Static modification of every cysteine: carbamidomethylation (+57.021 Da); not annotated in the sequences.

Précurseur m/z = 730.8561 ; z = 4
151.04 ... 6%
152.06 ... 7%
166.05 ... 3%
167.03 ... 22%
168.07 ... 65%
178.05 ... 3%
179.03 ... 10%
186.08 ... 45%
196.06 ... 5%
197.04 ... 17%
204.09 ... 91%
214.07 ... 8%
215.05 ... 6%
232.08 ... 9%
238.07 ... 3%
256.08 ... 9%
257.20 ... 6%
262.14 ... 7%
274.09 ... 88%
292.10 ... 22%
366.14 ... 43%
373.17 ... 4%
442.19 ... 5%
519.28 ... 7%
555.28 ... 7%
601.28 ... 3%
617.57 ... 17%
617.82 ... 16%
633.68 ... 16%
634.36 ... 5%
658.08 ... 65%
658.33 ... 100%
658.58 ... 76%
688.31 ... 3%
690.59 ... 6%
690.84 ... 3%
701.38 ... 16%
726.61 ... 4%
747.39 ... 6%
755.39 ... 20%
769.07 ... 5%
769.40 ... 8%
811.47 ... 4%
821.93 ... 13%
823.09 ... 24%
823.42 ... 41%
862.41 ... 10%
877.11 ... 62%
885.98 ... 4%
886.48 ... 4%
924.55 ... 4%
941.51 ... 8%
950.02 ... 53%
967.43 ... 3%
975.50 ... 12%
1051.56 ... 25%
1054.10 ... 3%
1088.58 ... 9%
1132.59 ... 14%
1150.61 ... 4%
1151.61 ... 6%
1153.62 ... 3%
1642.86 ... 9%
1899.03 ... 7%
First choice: KKPT[Glycan:O-HexNAc2Hex2NeuAc1]ENIIIDLDKEDK
Certainty: 0.90
Modified residues: O-linked sugar of composition HexNAc2Hex2NeuAc1 on T4; Theoretical neutral mass: 2919.3959 Da; Precursor error: -0.2 ppm; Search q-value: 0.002; Order taken from the database: P3-I7, L11-D12, K13-E14, D15-K16
Assigned peaks:
151.04 ... 6% unassigned
152.06 ... 7% unassigned
166.05 ... 3% unassigned
167.03 ... 22% unassigned
168.07 ... 65% ox HexNAc-2H2O
178.05 ... 3% unassigned
179.03 ... 10% unassigned
186.08 ... 45% ox HexNAc-H2O
196.06 ... 5% unassigned
197.04 ... 17% unassigned
204.09 ... 91% ox HexNAc
214.07 ... 8% unassigned
215.05 ... 6% unassigned
232.08 ... 9% unassigned
238.07 ... 3% unassigned
256.08 ... 9% unassigned
257.20 ... 6% b2
262.14 ... 7% y2
274.09 ... 88% ox NeuAc-H2O
292.10 ... 22% ox NeuAc
366.14 ... 43% ox HexHexNAc
373.17 ... 4% y3-H2O
442.19 ... 5% internal-PTEN
519.28 ... 7% y4
555.28 ... 7% internal-PTENI
601.28 ... 3% unassigned
617.57 ... 17% unassigned
617.82 ... 16% unassigned
633.68 ... 16% Y0 3+
634.36 ... 5% unassigned
658.08 ... 65% unassigned
658.33 ... 100% unassigned
658.58 ... 76% unassigned
688.31 ... 3% unassigned
690.59 ... 6% unassigned
690.84 ... 3% unassigned
701.38 ... 16% Y1 3+
726.61 ... 4% unassigned
747.39 ... 6% y6
755.39 ... 20% unassigned
769.07 ... 5% unassigned
769.40 ... 8% unassigned
811.47 ... 4% b7
821.93 ... 13% y14 2+
823.09 ... 24% unassigned
823.42 ... 41% unassigned
862.41 ... 10% y7
877.11 ... 62% unassigned
885.98 ... 4% y15 2+
886.48 ... 4% y15 2+ isotope
924.55 ... 4% b8
941.51 ... 8% unassigned
950.02 ... 53% Y0 2+
967.43 ... 3% unassigned
975.50 ... 12% y8
1051.56 ... 25% Y1 2+
1054.10 ... 3% unassigned
1088.58 ... 9% y9
1132.59 ... 14% unassigned
1150.61 ... 4% unassigned
1151.61 ... 6% unassigned
1153.62 ... 3% unassigned
1642.86 ... 9% y14
1899.03 ... 7% Y0

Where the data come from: Proteolysis was carried out with trypsin. Dissociation method: HCD.